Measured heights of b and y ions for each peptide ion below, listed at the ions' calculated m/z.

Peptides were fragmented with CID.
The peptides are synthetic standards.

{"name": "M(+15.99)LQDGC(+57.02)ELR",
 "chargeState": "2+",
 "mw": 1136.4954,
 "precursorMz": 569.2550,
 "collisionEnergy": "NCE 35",
 "peak_mz": [175.119, 261.127, 288.203, 289.142, 389.185, 417.246, 439.195, 495.737, 504.212, 561.234, 577.276, 634.298, 721.264, 749.325, 850.307, 877.383, 963.391, 990.467],
 "y": [7, 25, 19, 2, 36, 15, 11, 2, 22, 29, 10, 48, 4, 100, 9, 100, 11, 5],
 "annotation": ["y1", "b2", "y2", "y4 2+", "b3", "y3", "y7 2+", "y8 2+", "b4", "b5", "y4", "y5", "b6", "y6", "b7", "y7", "b8", "y8"]}

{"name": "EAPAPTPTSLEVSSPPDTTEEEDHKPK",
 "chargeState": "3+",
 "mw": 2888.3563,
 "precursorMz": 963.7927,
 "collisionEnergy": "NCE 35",
 "peak_mz": [509.319, 607.288, 761.855, 805.371, 848.887, 898.421, 1019.484, 1063.000, 1162.050, 1212.574, 1261.101, 1296.619, 1345.146],
 "y": [3, 3, 22, 5, 14, 14, 3, 11, 89, 5, 100, 8, 14],
 "annotation": ["y4", "y10 2+", "y13 2+", "y14 2+", "y15 2+", "y16 2+", "y18 2+", "y19 2+", "y21 2+", "y22 2+", "y23 2+", "y24 2+", "y25 2+"]}

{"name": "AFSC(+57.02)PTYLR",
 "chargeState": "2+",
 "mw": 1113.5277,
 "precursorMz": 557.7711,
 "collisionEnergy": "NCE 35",
 "peak_mz": [175.119, 219.113, 288.203, 306.145, 325.187, 405.202, 448.718, 451.266, 466.175, 522.253, 552.314, 649.367, 664.276, 809.397, 827.339, 896.429, 940.423],
 "y": [6, 19, 6, 11, 2, 11, 77, 4, 17, 15, 2, 100, 2, 28, 4, 89, 6],
 "annotation": ["y1", "b2", "y2", "b3", "y5 2+", "y6 2+", "y7 2+", "y3", "b4", "y8 2+", "y4", "y5", "b6", "y6", "b7", "y7", "b8"]}

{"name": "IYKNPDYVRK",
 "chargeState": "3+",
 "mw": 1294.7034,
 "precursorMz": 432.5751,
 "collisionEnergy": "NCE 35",
 "peak_mz": [147.113, 277.155, 283.176, 303.214, 340.690, 366.190, 389.216, 402.282, 405.250, 446.238, 510.285, 519.293, 565.346, 575.306, 591.817, 680.373, 731.372, 777.425, 891.468],
 "y": [2, 7, 26, 3, 1, 8, 9, 7, 4, 12, 57, 4, 12, 6, 100, 1, 7, 4, 4],
 "annotation": ["y1", "b2", "y4 2+", "y2", "y5 2+", "b6 2+", "y6 2+", "y3", "b3", "y7 2+", "y8 2+", "b4", "y4", "b9 2+", "y9 2+", "y5", "b6", "y6", "y7"]}

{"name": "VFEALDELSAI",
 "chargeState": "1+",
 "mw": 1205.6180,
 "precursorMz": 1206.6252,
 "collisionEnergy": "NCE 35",
 "peak_mz": [560.308, 647.325, 675.335, 760.409, 804.377, 831.446, 917.461, 960.488, 1004.494, 1075.531],
 "y": [2, 2, 4, 2, 19, 4, 61, 4, 29, 100],
 "annotation": ["b5", "y6", "b6", "y7", "b7", "y8", "b8", "y9", "b9", "b10"]}

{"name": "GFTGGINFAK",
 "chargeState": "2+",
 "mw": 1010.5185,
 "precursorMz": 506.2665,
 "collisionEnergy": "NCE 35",
 "peak_mz": [147.113, 205.097, 218.150, 306.145, 363.166, 365.218, 404.222, 420.188, 477.756, 479.261, 533.272, 592.345, 647.315, 649.367, 706.388, 794.383, 807.436, 865.420],
 "y": [2, 28, 7, 37, 7, 9, 96, 7, 5, 31, 16, 13, 4, 36, 78, 6, 100, 11],
 "annotation": ["y1", "b2", "y2", "b3", "b4", "y3", "y8 2+", "b5", "y9 2+", "y4", "b6", "y5", "b7", "y6", "y7", "b8", "y8", "b9"]}

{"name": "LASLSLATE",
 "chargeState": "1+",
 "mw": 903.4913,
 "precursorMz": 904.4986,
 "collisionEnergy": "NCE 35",
 "peak_mz": [320.145, 385.245, 433.229, 472.277, 520.261, 585.361, 633.345, 656.398, 720.377, 757.445, 791.415],
 "y": [9, 7, 7, 29, 27, 60, 27, 100, 47, 96, 4],
 "annotation": ["y3", "b4", "y4", "b5", "y5", "b6", "y6", "b7", "y7", "b8", "y8"]}

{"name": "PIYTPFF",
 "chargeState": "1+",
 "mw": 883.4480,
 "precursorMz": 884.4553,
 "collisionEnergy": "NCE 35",
 "peak_mz": [313.155, 374.207, 410.207, 475.255, 511.255, 572.308, 674.318, 719.376],
 "y": [8, 19, 80, 100, 36, 8, 13, 42],
 "annotation": ["y2", "b3", "y3", "b4", "y4", "b5", "y5", "b6"]}

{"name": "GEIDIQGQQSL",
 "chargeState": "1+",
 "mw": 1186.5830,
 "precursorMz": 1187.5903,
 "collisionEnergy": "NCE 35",
 "peak_mz": [415.182, 475.251, 528.266, 532.273, 656.325, 660.331, 713.346, 773.415, 841.405, 888.442, 969.464, 1001.526, 1056.496],
 "y": [7, 3, 19, 8, 30, 47, 13, 19, 60, 12, 100, 14, 86],
 "annotation": ["b4", "y4", "b5", "y5", "b6", "y6", "b7", "y7", "b8", "y8", "b9", "y9", "b10"]}

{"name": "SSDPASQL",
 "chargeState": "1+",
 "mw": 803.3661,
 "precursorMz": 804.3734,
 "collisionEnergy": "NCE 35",
 "peak_mz": [347.193, 418.230, 458.188, 515.282, 545.220, 630.309, 673.279, 717.341],
 "y": [3, 2, 13, 75, 29, 19, 100, 6],
 "annotation": ["y3", "y4", "b5", "y5", "b6", "y6", "b7", "y7"]}

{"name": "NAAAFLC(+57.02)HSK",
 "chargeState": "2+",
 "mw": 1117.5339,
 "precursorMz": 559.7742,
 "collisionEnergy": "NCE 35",
 "peak_mz": [186.087, 234.145, 257.124, 328.162, 371.204, 396.197, 431.716, 443.205, 467.234, 475.230, 486.721, 502.753, 531.234, 588.314, 644.318, 748.345, 791.387, 862.424, 885.404, 933.461, 972.436],
 "y": [25, 5, 46, 28, 9, 8, 18, 5, 90, 19, 4, 24, 62, 6, 37, 5, 100, 75, 22, 34, 9],
 "annotation": ["b2", "y2", "b3", "b4", "y3", "y6 2+", "y7 2+", "b8 2+", "y8 2+", "b5", "b9 2+", "y9 2+", "y4", "b6", "y5", "b7", "y6", "y7", "b8", "y8", "b9"]}

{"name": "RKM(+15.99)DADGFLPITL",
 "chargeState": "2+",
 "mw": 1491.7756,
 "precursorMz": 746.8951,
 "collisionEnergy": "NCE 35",
 "peak_mz": [233.150, 443.286, 525.755, 547.266, 556.370, 574.282, 618.303, 630.824, 668.844, 681.348, 703.439, 733.330, 760.460, 937.420, 946.524, 1050.504, 1260.641],
 "y": [3, 36, 6, 5, 7, 20, 3, 45, 4, 30, 3, 11, 2, 11, 3, 100, 3],
 "annotation": ["y2", "y4", "b9 2+", "b4", "y5", "b10 2+", "b5", "b11 2+", "y12 2+", "b12 2+", "y6", "b6", "y7", "b8", "y9", "b9", "b11"]}

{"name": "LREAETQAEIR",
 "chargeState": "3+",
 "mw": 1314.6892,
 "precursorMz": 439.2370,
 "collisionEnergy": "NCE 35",
 "peak_mz": [175.119, 244.645, 270.192, 288.203, 300.161, 308.674, 350.685, 359.198, 399.235, 414.714, 417.246, 423.719, 450.233, 470.272, 488.283, 514.754, 571.296, 599.315, 601.810, 616.341, 700.362, 717.389, 828.421],
 "y": [4, 7, 2, 18, 13, 13, 30, 26, 1, 63, 37, 2, 20, 4, 100, 7, 4, 22, 2, 17, 11, 4, 4],
 "annotation": ["y1", "y4 2+", "b2", "y2", "b5 2+", "y5 2+", "b6 2+", "y6 2+", "b3", "b7 2+", "y3", "y7 2+", "b8 2+", "b4", "y4", "b9 2+", "b10 2+", "b5", "y10 2+", "y5", "b6", "y6", "b7"]}

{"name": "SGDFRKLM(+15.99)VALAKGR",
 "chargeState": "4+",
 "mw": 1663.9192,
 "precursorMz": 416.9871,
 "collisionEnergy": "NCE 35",
 "peak_mz": [145.061, 175.119, 180.621, 216.140, 232.140, 260.088, 272.682, 287.837, 308.200, 325.532, 346.180, 357.735, 360.235, 368.230, 374.531, 402.722, 431.272, 469.287, 476.239, 478.603, 487.794, 497.610, 507.629, 525.774, 526.636, 544.357, 551.842, 561.292, 563.257, 615.394, 617.834, 653.353, 691.352],
 "y": [4, 5, 2, 4, 20, 9, 4, 4, 4, 9, 2, 7, 23, 2, 4, 5, 27, 100, 4, 11, 7, 7, 70, 2, 66, 12, 5, 9, 2, 7, 9, 7, 4],
 "annotation": ["b2", "y1", "y3 2+", "y4 2+", "y2", "b3", "y5 2+", "y8 3+", "y6 2+", "y9 3+", "b6 2+", "y7 2+", "y3", "y10 3+", "b10 3+", "b7 2+", "y4", "y12 3+", "b8 2+", "b13 3+", "y9 2+", "b14 3+", "y13 3+", "b9 2+", "y14 3+", "y5", "y10 2+", "b10 2+", "b5", "y6", "b11 2+", "b12 2+", "b6"]}